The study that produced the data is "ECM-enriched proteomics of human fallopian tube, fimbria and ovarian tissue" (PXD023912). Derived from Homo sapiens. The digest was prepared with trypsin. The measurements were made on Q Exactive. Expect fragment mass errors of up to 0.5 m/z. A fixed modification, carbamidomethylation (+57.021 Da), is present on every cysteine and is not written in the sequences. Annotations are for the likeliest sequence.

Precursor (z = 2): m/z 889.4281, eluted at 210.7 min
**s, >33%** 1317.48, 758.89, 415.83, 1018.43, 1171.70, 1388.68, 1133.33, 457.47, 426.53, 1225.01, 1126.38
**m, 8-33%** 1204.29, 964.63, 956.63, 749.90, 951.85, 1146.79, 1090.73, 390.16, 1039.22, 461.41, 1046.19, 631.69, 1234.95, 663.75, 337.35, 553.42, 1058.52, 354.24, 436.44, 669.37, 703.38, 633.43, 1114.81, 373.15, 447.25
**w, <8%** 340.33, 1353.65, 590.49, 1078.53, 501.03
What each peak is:
y3 +QDK	390.16
y4 +A	461.41
y11	1146.79
b5	501.03
b7 +MA	703.38
b10 +ALM	1018.43
b12 +EG	1204.29
b13 +L	1317.48
b14 +A	1388.68
y3-NH3	373.15
y10-NH3	1058.52
Suggested sequence: [Carbamyl]-DSLAAMAALMEGLAQDK - highly likely, 85%; or something unlisted - less likely, 15%
Calculated monoisotopic mass: 1776.8386 Da
Error: +1.7 ppm
Backbone bonds with an ion: 7 of 16
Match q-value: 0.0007
Protein match: Ciliary rootlet coiled-coil protein 2 (CROCC2, H7BZ55)
Position in protein: 621-637
Observed mass: 1776.842 Da
Order not shown by the fragments: D1-A5, A8-M10, E11-G12, Q15-K17